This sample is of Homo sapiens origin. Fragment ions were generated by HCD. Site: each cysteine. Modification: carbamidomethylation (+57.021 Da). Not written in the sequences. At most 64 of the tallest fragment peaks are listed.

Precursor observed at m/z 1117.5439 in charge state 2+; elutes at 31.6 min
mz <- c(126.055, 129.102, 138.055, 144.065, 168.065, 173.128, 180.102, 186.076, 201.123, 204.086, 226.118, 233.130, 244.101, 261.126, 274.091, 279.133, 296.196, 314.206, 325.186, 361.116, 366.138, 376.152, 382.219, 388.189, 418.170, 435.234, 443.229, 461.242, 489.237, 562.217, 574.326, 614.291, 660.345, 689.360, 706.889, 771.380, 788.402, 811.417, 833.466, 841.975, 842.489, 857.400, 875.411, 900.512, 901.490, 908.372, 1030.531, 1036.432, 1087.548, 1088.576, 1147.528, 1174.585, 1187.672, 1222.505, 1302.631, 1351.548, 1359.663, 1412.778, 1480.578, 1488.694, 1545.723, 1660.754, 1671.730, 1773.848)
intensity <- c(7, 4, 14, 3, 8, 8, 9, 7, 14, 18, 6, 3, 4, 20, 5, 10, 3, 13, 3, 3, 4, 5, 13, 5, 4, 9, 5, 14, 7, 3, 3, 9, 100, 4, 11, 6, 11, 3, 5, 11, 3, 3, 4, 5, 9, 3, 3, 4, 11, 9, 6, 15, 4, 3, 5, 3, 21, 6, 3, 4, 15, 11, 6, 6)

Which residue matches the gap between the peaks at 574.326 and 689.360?
For a gap of 115.034, the match is aspartate (D), with residue mass 115.027.

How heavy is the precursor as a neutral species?
Multiplying (m/z − 1.00728) by 2 gives a neutral mass of 2233.073 Da.

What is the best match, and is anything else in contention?
TVLM(+15.99)LDGEGQSGELQPQRPY (99%)

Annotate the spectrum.
660.345 (y5), 1359.663 (y12), 261.126 (internal LM(+15.99)), 1174.585 (y10), 1545.723 (y14), 461.242 (b4), 201.123 (b2), 382.219 (internal PQR), 314.206 (b3), 1087.548 (y9), 1660.754 (y15), 788.402 (y6), 279.133 (y2), 435.234 (y3), 901.490 (y7), 173.128 (a2), 489.237 (internal LM(+15.99)LD), 226.118 (internal QP), 1147.528 (b11), 1773.848 (y16), 771.380 (y6-NH3), 376.152 (internal M(+15.99)LD), 1302.631 (y11), 443.229 (b4-H2O), 689.360 (b6), 875.411 (b8), 1488.694 (y13), 296.196 (b3-H2O), 1030.531 (y8), 574.326 (b5), 857.400 (b8-H2O), 233.130 (internal LM(+15.99)-CO), 811.417 (b8-CH4SO)

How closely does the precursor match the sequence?
The calculated m/z comes out at 1117.5415, for an error of +2.1 ppm.

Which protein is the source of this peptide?
Neurexin-3 (NRXN3, Q9Y4C0), residues 121 to 140.

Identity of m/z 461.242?
The ion b4 gives the peak at m/z 461.242; it corresponds to the first 4 residues (TVLM), charge 1+.

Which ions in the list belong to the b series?
b2, b3, b4, b5, b6, b8 and b11.